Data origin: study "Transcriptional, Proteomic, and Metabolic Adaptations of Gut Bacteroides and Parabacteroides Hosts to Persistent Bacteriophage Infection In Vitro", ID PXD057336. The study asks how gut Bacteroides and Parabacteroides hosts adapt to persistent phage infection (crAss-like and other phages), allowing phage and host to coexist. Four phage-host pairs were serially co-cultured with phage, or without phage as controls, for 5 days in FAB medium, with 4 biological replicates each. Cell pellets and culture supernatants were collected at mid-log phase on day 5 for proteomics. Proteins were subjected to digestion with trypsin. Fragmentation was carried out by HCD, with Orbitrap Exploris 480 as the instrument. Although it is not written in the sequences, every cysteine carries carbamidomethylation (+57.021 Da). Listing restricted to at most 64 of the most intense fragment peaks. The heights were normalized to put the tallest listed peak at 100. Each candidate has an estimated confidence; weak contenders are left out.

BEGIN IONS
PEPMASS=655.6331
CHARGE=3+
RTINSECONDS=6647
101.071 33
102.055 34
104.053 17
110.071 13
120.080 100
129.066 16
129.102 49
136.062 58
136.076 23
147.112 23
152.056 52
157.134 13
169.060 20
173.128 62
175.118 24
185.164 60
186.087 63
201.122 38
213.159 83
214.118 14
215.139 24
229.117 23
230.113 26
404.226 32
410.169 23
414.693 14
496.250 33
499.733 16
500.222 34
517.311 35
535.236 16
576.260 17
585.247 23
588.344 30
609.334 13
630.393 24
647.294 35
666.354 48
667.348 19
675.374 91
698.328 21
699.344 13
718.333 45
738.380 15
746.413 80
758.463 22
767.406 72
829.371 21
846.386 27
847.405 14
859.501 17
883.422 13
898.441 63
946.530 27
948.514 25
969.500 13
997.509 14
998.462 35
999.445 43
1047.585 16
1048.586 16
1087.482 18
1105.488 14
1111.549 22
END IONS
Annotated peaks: 147.112 y1 +K; 576.260 y5; 647.294 y6 +A; 718.333 y7 +A; 846.386 y8 +Q; 129.102 y1-H2O; 201.122 y2-NH3; 829.371 y8-NH3; 414.693 y8-H2O^2; 101.071 Q immonium; 102.055 E immonium; 120.080 F immonium; 136.076 Y immonium
Matches:
1) (pyro)-QYPSEAAELFQAAEDNAK [90%]
Precursor error: -1.3 ppm
Share of listed intensity explained: 23%
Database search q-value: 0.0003
Neutral mass: 1963.877 Da
Order not shown by the fragments: Q1-F10, E14-A17
Looks chimeric with: GQVTELGAVNVMTGIYTGR (3+), giving 175.118 y1; 186.087 b2; 496.250 y4; 609.334 y5; 666.354 y6; 767.406 y7; 898.441 y8; 969.500 b10; 997.509 y9; 1111.549 y10